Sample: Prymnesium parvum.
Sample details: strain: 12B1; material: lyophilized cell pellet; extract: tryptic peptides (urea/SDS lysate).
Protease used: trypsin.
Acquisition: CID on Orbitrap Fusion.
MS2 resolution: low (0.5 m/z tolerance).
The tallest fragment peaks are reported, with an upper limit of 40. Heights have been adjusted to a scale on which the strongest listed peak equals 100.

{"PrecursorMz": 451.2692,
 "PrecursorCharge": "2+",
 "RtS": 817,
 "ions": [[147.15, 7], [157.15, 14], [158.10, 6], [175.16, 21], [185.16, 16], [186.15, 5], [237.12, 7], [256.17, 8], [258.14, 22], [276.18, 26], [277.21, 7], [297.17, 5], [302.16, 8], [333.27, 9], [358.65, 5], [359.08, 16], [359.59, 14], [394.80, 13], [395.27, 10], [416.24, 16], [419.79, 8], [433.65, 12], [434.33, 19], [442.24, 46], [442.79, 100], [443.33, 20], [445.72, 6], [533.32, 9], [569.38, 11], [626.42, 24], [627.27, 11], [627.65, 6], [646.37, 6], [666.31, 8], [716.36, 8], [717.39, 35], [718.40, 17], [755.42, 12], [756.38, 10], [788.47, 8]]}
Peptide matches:
- IAALKEEK [99%]
Chemical formula: C40H72N10O13
Error: -4.6 ppm
Intensity explained: 45%
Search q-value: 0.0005
Matched peaks: y1 (147.15); y2 (276.18); y4 (533.32); y5 (646.37); y6 (717.39); y7 (788.47); y7++ (394.80); b2 (185.16); b3 (256.17); b6 (626.42); b7 (755.42); a2 (157.15); y2-H2O or y4-H2O++ (258.14); p-H2O++ (442.24); b6 isotope (627.27); y6 isotope (718.40)